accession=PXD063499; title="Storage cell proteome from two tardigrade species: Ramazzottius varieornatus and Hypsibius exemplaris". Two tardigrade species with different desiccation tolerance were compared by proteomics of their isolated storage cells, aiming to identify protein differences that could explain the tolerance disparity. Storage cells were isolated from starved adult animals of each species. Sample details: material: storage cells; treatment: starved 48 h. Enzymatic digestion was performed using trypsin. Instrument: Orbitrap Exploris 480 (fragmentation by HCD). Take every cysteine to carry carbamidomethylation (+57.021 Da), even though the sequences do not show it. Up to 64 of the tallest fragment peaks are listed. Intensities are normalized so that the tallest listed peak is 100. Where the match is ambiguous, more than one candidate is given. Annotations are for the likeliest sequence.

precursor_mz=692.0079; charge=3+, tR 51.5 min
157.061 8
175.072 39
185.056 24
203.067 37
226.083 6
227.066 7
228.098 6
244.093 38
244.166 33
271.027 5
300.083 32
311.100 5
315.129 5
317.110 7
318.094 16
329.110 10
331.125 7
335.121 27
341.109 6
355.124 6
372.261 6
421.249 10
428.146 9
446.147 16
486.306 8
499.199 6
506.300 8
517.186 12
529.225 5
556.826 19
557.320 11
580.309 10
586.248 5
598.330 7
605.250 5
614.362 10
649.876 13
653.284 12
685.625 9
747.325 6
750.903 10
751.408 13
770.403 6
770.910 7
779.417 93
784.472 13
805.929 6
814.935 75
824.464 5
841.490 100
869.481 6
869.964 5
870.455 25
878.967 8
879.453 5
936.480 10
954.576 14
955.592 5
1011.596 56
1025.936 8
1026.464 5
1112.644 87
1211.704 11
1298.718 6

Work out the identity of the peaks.
175.072: a2+; 185.056: b2-H2O+; 203.067: b2+; 244.093: internal DQ; 244.166: y2+; 300.083: b3-H2O+; 315.129: internal DQA; 318.094: b3+; 331.125: internal SDQ; 372.261: y3+; 421.249: y8++; 428.146: b4-H2O+; 486.306: y4+; 506.300: y10++; 517.186: b5+; 556.826: y11++; 614.362: y5+; 649.876: y13++; 750.903: y15++; 751.408: y15++ isotope; 770.910: y16-NH3++; 779.417: y16++; 784.472: y7+; 805.929: y17-H2O++; 814.935: y17++; 824.464: y8-NH3+; 841.490: y8+; 869.964: y18-H2O++; 870.455: y18-NH3++; 878.967: y18++; 936.480: y19++; 954.576: y9+; 1011.596: y10+; 1112.644: y11+; 1211.704: y12+

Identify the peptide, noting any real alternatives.
DSDQAGDSSVTGIGGLQNKPK (99%)

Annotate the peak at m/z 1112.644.
The signal at m/z 1112.644 corresponds to y11+, namely the last 11 residues (TGIGGLQNKPK), charge 1+.

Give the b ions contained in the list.
b2, b3 and b5.